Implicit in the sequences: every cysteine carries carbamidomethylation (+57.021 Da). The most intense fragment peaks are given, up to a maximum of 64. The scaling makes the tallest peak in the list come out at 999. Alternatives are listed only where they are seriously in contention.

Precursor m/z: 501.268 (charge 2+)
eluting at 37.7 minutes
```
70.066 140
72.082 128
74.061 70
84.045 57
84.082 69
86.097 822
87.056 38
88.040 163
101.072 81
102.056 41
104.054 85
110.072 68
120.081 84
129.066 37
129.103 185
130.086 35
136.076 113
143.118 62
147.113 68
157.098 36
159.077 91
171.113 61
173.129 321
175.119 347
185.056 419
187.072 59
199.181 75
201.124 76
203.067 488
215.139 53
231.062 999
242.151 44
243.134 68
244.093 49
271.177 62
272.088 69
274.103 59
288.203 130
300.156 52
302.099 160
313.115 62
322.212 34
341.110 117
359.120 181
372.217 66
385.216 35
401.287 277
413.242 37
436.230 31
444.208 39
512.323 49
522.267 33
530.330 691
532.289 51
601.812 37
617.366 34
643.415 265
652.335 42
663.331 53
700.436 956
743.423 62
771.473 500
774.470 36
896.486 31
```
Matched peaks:
imm E-H2O: 84.045
imm L/I: 86.097
a1: 88.040
internal AG-CO: 101.072
imm E: 102.056
internal AG: 129.066
internal GL-CO: 143.118
internal DA-CO: 159.077
internal GL: 171.113
y1: 175.119
internal DA: 187.072
a2: 203.067
internal LE-CO: 215.139
b2: 231.062
internal AGL: 242.151
internal LE: 243.134
internal DAG: 244.093
y2-NH3: 271.177
a3: 274.103
y2: 288.203
internal GLE: 300.156
b3: 302.099
y5 2+: 322.212
b4-H2O: 341.110
b4: 359.120
y3: 401.287
internal GLEI: 413.242
y4-H2O: 512.323
y4: 530.330
y5: 643.415
y6: 700.436
y7: 771.473
Sequence: DDAGLEIIR
Confidence: high, 99%
Chemical formula: C42H72N12O16
Theoretical neutral mass: 1000.5189 Da
Bonds covered: 7 of 8
From protein: Threonine--tRNA ligase (thrS, Q7N3P6)
Species: Photorhabdus laumondii
Precursor neutral mass: 1000.521 Da

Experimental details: Sample source (organism): Photorhabdus laumondii. Digestion enzyme: trypsin. Run on Q Exactive.